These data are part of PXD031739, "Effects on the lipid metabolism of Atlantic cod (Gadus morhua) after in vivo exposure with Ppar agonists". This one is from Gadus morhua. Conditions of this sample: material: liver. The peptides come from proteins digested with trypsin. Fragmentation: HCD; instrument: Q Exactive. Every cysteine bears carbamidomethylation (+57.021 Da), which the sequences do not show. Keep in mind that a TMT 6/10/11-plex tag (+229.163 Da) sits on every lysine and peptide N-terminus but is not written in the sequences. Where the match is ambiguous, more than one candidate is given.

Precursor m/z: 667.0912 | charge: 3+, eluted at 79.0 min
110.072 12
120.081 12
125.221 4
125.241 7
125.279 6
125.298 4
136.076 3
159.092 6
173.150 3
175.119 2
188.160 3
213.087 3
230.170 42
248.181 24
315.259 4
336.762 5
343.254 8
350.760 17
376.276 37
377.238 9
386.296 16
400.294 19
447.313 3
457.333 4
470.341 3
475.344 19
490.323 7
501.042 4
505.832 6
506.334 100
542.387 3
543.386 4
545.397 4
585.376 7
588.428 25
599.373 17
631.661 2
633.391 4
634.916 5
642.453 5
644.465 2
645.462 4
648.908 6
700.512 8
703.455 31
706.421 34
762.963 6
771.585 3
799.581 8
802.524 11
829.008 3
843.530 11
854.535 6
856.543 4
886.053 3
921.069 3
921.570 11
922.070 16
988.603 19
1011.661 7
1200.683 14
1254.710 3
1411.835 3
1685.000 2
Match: LKVPDWVDLVK - 99%
Elemental formula: C87[13C]12H162N17[15N]3O22
Calculated mass: 1998.2486 Da
Cleavages seen: 9 of 10
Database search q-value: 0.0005
Observed mass: 1998.252 Da
Order taken from the database: P4-D5
Labelled peaks: 159.09 immonium W; 213.09 PD internal; 230.17 intact tag; 315.26 a1; 343.25 b1; 350.76 b2(2+); 376.28 y1; 400.29 b3(2+); 457.33 y2-18; 475.34 y2; 506.33 b5(2+); 588.43 y3; 599.37 b6(2+); 648.91 b7(2+); 700.51 b2; 703.46 y4; 706.42 b8(2+); 762.96 b9(2+); 771.59 a3; 799.58 b3; 802.52 y5; 829.01 y10(2+); 988.60 y6; 1011.66 b5; 1200.68 y8; 1411.84 b8